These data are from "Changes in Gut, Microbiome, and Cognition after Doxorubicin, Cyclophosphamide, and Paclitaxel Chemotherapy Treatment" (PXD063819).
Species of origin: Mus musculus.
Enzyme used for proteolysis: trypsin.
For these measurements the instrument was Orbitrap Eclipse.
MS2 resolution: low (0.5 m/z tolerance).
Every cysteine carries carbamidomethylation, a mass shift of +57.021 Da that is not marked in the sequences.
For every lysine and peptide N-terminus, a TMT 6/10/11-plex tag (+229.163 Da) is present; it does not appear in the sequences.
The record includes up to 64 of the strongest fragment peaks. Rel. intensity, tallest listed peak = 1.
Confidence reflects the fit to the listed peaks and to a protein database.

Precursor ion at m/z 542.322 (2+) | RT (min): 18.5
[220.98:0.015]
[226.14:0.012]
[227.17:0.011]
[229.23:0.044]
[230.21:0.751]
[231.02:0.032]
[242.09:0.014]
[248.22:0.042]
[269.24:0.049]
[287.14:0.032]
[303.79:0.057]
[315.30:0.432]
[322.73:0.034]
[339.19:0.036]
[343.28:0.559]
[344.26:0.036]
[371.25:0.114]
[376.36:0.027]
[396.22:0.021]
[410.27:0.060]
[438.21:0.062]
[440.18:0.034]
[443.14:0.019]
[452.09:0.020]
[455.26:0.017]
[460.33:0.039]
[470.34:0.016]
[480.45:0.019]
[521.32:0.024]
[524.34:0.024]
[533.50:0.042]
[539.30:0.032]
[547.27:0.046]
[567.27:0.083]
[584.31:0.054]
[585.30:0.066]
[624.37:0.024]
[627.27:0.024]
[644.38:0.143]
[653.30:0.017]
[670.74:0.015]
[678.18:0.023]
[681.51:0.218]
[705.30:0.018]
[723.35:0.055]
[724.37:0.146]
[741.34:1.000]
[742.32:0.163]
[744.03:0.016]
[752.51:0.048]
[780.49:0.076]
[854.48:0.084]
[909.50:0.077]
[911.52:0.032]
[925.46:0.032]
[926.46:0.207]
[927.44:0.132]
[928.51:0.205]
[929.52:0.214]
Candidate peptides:
- LPPSGVER | secure
PTMs: only the fixed ones | Formula: C45[13C]4H83N12[15N]O14 | Matched intensity: 56% | Backbone bonds with an ion: 7 of 7 | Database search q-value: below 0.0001 | Protein match: Aminopeptidase NAALADL1 (Naaladl1, Q7M758) | Organism: Mus musculus
Peaks accounted for:
y2-NH3	287.14
a1	315.30
y6^2+	322.73
b1	343.28
y7^2+	371.25
b2	440.18
y4	460.33
precursor-H2O^2+	533.50
y5	547.27
b4	624.37
y6-NH3	627.27
y6	644.38
b5	681.51
y7-H2O	723.35
y7-NH3	724.37
y7	741.34
y7 M+1	742.32
a6	752.51
b6	780.49
b7	909.50